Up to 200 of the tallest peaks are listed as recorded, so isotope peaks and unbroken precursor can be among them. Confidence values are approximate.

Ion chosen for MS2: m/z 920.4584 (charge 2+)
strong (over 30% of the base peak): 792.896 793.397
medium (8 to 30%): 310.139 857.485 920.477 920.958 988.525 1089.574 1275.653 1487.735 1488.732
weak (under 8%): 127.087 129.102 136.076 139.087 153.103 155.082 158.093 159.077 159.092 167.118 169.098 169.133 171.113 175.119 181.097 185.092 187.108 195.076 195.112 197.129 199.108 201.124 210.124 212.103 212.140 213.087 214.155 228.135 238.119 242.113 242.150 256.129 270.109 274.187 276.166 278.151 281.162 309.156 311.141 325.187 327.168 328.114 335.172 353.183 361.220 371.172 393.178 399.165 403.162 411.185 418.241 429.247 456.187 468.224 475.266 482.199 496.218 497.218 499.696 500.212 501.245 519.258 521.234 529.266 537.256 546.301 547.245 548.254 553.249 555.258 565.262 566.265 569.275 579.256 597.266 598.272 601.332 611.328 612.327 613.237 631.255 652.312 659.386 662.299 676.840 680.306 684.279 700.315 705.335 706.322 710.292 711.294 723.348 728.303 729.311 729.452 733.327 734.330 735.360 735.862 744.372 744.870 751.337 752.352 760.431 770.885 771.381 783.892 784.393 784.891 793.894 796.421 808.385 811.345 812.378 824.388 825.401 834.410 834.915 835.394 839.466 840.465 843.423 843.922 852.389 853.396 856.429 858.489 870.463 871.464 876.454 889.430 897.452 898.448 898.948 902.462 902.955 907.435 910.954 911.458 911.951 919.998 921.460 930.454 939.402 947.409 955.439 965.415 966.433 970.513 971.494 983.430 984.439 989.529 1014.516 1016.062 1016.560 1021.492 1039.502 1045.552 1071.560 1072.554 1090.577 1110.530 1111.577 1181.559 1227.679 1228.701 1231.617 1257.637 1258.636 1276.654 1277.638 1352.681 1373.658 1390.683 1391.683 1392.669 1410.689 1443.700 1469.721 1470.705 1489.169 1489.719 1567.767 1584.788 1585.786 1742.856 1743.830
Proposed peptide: PGTPPDWTMPTLAGGSVR
Assignment confidence: 0.99
Modified residues: none
Precursor error: +2.0 ppm
Explained intensity: 80%
Cleavages seen: 17 of 17
Taxon: Frankia alni
Residues the ladder does not order: none
Ion assignments:
- 127.087: a(2)+
- 155.082: b(2)+
- 158.093: y(1)-NH3+
- 159.077: int. GT
- 159.092: imm W
- 167.118: int. PP-CO
- 169.098: int. SV-H2O
- 171.113: int. TP-CO
- 175.119: y(1)+
- 181.097: int. TP-H2O
- 185.092: int. PD-CO
- 187.108: int. SV
- 195.112: int. PP
- 199.108: int. TP
- 213.087: int. PD
- 228.135: a(3)+
- 238.119: b(3)-H2O+
- 242.150: int. LAG
- 256.129: b(3)+
- 274.187: y(2)+
- 310.139: int. PPD
- 311.141: int. PPD isotope
- 325.187: a(4)+
- 335.172: b(4)-H2O+
- 353.183: b(4)+
- 361.220: y(3)+
- 399.165: int. PDW
- 403.162: int. DWT
- 411.185: int. TPPD
- 418.241: y(4)+
- 429.247: y(9)++
- 475.266: y(5)+
- 496.218: int. PPDW
- 497.218: int. PPDW isotope
- 500.212: int. PDWT
- 546.301: y(6)+
- 565.262: b(6)+
- 566.265: b(6)+ isotope
- 597.266: int. PPDWT
- 598.272: int. PPDWT isotope
- 631.255: int. PDWTM
- 659.386: y(7)+
- 723.348: a(7)+
- 728.303: int. PPDWTM
- 729.311: int. PPDWTM isotope
- 733.327: b(7)-H2O+
- 734.330: b(7)-H2O+ isotope
- 735.360: y(14)-H2O++
- 735.862: y(14)-H2O++ isotope
- 744.372: y(14)++
- 744.870: y(14)++ isotope
- 751.337: b(7)+
- 760.431: y(8)+
- 783.892: y(15)-H2O++
- 784.393: y(15)-H2O++ isotope
- 784.891: y(15)-H2O++ 2nd isotope
- 792.896: y(15)++
- 793.397: y(15)++ isotope
- 793.894: y(15)++ 2nd isotope
- 834.410: y(16)-H2O++
- 834.915: y(16)-H2O++ isotope
- 840.465: y(9)-NH3+
- 843.423: y(16)++
- 843.922: y(16)++ isotope
- 852.389: b(8)+
- 853.396: b(8)+ isotope
- 857.485: y(9)+
- 858.489: y(9)+ isotope
- 911.458: precursor-H2O++
- 911.951: precursor-H2O++ isotope
- 955.439: a(9)+
- 965.415: b(9)-H2O+
- 970.513: y(10)-H2O+
- 971.494: y(10)-NH3+
- 983.430: b(9)+
- 984.439: b(9)+ isotope
- 988.525: y(10)+
- 989.529: y(10)+ isotope
- 1071.560: y(11)-H2O+
- 1072.554: y(11)-NH3+
- 1089.574: y(11)+
- 1090.577: y(11)+ isotope
- 1257.637: y(12)-H2O+
- 1258.636: y(12)-NH3+
- 1275.653: y(12)+
- 1276.654: y(12)+ isotope
- 1373.658: y(13)-NH3+
- 1390.683: y(13)+
- 1391.683: y(13)+ isotope
- 1469.721: y(14)-H2O+
- 1470.705: y(14)-NH3+
- 1487.735: y(14)+
- 1488.732: y(14)+ isotope
- 1567.767: y(15)-NH3+
- 1584.788: y(15)+
- 1585.786: y(15)+ isotope
- 1742.856: y(17)+

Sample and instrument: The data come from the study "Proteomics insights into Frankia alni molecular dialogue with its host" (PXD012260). Organism of origin: Frankia alni ACN14a. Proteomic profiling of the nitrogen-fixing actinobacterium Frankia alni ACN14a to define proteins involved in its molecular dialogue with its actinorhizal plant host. Recorded for this sample: strain: ACN14a. The digestion used trypsin. Measurements were performed with Q Exactive as the instrument.